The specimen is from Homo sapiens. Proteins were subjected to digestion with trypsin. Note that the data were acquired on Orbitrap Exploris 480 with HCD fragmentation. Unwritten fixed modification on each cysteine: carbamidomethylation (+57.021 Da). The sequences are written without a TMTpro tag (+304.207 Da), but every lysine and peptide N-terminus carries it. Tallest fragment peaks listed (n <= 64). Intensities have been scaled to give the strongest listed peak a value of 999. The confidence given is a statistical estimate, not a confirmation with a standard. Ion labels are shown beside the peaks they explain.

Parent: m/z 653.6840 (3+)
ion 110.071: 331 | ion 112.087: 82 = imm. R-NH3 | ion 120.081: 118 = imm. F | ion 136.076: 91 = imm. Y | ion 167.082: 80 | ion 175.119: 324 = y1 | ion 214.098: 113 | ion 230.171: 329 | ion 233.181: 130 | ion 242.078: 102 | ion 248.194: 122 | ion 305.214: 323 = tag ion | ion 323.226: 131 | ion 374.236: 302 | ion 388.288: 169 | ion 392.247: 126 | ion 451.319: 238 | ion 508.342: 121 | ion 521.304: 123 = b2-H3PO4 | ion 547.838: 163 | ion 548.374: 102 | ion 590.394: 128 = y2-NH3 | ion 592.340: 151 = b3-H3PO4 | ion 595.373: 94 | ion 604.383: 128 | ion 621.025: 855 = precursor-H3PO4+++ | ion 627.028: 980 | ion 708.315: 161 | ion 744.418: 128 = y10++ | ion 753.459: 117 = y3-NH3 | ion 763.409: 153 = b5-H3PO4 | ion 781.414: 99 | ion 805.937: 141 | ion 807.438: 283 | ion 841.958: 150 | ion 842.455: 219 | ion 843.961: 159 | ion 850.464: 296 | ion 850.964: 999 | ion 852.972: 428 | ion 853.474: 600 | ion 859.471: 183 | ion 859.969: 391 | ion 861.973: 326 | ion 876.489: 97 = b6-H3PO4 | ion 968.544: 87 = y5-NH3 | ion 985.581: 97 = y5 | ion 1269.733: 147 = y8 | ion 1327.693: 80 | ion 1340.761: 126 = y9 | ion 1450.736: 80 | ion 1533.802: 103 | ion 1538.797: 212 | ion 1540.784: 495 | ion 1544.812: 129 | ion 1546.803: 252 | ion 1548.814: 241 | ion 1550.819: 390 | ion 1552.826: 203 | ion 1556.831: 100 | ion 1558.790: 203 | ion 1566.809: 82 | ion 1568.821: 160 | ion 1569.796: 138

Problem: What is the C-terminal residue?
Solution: Residue: arginine (R).

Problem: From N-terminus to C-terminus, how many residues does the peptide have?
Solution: Length: 11 residues.

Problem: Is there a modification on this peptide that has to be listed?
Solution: Yes (phosphorylation on S1).

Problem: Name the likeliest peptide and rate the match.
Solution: S(ph)FAGNLNTYKR, 0.99